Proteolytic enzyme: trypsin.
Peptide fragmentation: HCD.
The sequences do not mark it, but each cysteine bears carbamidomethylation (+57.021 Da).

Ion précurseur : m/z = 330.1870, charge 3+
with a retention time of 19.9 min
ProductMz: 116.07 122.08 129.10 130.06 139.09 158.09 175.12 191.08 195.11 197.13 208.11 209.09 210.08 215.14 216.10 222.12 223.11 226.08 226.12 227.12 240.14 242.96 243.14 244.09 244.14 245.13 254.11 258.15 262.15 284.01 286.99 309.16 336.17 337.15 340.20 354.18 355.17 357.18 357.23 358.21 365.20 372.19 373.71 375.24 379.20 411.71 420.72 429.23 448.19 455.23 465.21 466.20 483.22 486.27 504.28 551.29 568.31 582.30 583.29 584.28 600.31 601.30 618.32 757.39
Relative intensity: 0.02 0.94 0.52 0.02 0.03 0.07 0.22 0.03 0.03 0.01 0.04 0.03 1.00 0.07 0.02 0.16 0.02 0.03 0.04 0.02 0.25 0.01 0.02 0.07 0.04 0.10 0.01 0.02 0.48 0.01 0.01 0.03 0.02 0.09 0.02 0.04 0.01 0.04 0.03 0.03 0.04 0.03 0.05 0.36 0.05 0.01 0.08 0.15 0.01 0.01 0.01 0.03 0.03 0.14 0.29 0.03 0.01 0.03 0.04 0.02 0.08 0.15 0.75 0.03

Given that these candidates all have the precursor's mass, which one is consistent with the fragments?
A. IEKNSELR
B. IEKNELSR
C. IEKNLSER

The answer is B. Ion types: b and y; matched: 5 for A, 7 for B and 5 for C.

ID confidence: very high
Assignments: y1+ at 175.12 | y2+ at 262.15 | y3+ at 375.24 | y4+ at 504.28 | y5+ at 618.32 | y6++ at 373.71 | b2+ at 243.14 | y1-NH3+ at 158.09 | y2-H2O+ at 244.14 | y2-NH3+ at 245.13 | y3-H2O+ at 357.23 | y3-NH3+ at 358.21 | y4-H2O+ at 486.27 | y5-H2O+ at 600.31 | y5-NH3+ at 601.30 | y6-NH3++ at 365.20 | y7-H2O++ at 429.23 | a2+ at 215.14 | int(NE-CO) at 216.10 | int(NE-H2O) at 226.08 | int(EK-H2O) at 240.14 | int(NE) at 244.09 | int(EK) at 258.15 | int(EKN-H2O) at 354.18 | int(NEL) at 357.18 | int(EKN) at 372.19